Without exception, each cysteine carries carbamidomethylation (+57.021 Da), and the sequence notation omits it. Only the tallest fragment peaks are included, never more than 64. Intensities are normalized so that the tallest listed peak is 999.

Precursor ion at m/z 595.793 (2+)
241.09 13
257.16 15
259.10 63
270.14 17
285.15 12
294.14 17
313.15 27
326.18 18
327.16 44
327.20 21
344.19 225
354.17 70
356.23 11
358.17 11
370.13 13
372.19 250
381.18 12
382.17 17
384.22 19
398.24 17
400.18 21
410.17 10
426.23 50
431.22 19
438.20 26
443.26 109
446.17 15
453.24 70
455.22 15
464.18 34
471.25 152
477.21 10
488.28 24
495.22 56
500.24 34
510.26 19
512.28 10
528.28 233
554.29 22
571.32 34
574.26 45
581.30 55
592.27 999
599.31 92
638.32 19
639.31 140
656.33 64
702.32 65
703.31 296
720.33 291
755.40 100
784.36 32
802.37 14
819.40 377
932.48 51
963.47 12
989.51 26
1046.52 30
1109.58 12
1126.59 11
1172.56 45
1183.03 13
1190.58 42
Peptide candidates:
  SGGGLVQPGGSM(ox)K: confident, 99%
Calculated monoisotopic mass: 1189.5761 Da
Cleavages seen: 10 of 12
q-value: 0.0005
Measured neutral mass: 1189.571 Da
Residues the ladder does not order: S1-G2, M12-K13
Fragment ions:
  294.14 y2
  381.18 y3
  438.20 y4
  495.22 y5
  592.27 y6
  720.33 y7
  819.40 y8
  932.48 y9
  989.51 y10
  1046.52 y11
  259.10 b4
  372.19 b5
  471.25 b6
  599.31 b7
  431.22 y5-CH4SO
  477.21 y5-H2O
  528.28 y6-CH4SO
  574.26 y6-H2O
  656.33 y7-CH4SO
  702.32 y7-H2O
  703.31 y7-NH3
  755.40 y8-CH4SO
  802.37 y8-NH3
  241.09 b4-H2O
  354.17 b5-H2O
  453.24 b6-H2O
  581.30 b7-H2O
  344.19 a5
  443.26 a6
  571.32 a7
  1190.58 prec
  285.15 internal-GGGL
  327.20 internal-GGLV
  398.24 internal-GLVQ
  446.17 internal-PGGSM(ox)

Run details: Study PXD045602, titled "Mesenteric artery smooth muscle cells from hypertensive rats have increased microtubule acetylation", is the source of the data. The sample was prepared from Rattus norvegicus. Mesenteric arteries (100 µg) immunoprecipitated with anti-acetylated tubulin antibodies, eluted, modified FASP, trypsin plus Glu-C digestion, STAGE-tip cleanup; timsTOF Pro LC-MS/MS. Experimental condition: material: mesenteric artery; extract: anti-acetylated tubulin immunoprecipitation, trypsin and Glu-C digest. Proteolysis was carried out with trypsin. Acquisition instrument: timsTOF Pro. The peak lists were processed by MaxQuant, which moves fragments of known charge to their 1+ m/z.